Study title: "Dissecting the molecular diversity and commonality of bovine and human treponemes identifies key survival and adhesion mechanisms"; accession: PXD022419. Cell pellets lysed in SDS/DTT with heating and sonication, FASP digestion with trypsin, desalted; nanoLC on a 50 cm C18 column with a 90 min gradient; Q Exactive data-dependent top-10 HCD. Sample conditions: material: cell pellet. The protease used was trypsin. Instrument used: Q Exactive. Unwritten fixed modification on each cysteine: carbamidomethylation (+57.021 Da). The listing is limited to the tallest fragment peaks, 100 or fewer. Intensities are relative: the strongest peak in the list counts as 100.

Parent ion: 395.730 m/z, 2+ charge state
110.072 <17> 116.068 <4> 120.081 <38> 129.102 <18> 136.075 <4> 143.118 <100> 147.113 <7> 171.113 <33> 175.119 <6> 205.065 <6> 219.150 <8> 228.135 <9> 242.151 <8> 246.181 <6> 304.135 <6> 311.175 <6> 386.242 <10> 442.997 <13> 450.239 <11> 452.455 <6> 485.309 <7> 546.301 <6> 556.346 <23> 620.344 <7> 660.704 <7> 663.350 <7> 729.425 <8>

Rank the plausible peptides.
GLAVGM(+15.99)VK
Match confidence: high, 99%

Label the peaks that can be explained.
129.102 y1-H2O | 143.118 a2 | 147.113 y1 | 171.113 b2 | 205.065 GM(+15.99) internal | 228.135 AVG internal | 242.151 b3 | 246.181 y2 | 304.135 VGM(+15.99) internal | 386.242 y4-CH4SO | 450.239 y4 | 485.309 y5-CH4SO | 556.346 y6-CH4SO | 620.344 y6

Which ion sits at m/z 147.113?
m/z 147.113 is assigned as y1, that is, the last residue (K), charge 1+.

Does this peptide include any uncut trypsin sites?
Zero missed sites.

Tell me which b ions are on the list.
b2 and b3.

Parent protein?
Cation/H+ exchanger transmembrane domain-containing protein (HMPREF9195_01599, A0AA87NQ32, Treponema medium), residues 372 to 379.